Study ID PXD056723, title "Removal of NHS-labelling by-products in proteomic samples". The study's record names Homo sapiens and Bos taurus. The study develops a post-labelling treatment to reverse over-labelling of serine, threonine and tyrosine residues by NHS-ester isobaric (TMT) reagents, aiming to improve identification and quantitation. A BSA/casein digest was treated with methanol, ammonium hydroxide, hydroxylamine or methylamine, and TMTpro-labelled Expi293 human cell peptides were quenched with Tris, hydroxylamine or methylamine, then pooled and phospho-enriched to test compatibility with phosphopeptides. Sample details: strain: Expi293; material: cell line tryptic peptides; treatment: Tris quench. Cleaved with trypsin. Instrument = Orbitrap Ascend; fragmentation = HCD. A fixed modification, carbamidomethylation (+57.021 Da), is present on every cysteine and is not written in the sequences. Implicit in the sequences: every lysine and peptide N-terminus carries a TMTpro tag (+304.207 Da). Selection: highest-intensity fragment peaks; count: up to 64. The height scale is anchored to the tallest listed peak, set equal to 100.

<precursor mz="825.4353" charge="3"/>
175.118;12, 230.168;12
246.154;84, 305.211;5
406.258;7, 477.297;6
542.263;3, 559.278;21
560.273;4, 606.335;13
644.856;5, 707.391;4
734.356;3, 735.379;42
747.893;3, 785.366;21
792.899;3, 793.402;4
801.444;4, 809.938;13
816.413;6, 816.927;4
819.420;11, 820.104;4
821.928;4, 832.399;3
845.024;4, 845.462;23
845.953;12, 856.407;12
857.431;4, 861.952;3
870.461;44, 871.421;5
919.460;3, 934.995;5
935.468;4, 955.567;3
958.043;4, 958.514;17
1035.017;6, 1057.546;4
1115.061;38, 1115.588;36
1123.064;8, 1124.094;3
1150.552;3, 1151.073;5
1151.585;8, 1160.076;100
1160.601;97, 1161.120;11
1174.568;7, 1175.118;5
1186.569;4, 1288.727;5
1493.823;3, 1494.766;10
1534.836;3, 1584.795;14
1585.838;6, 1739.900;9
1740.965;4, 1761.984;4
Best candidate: TAEEPPQEKAPEPTDAR [almost certain]
Modifications: only the fixed ones | Chemical formula: C94[13C]14H174N24[15N]4O37 | Calculated mass: 2473.2946 Da | Mass error: -4.2 ppm | Intensity explained: 50% | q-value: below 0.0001 | Protein: 17S U2 SnRNP complex component HTATSF1 (HTATSF1, O43719) | Position in protein: 96-112 | Taxon: Homo sapiens
What each peak is: {"175.118": "y1", "246.154": "y2", "305.211": "whole tag", "406.258": "b1", "477.297": "b2", "542.263": "y5-NH3", "559.278": "y5", "606.335": "b3", "644.856": "y9 2+", "735.379": "b4", "785.366": "y7", "801.444": "b9-NH3 2+", "809.938": "b9 2+", "819.420": "precursor-H2O 3+", "821.928": "y12 2+", "845.462": "b10 2+", "856.407": "y8", "861.952": "y13-NH3 2+", "870.461": "y13 2+", "934.995": "y14 2+", "958.514": "b12 2+", "1035.017": "y16 2+", "1057.546": "b7", "1115.061": "b15 2+", "1186.569": "b8", "1288.727": "y9", "1739.900": "y13"}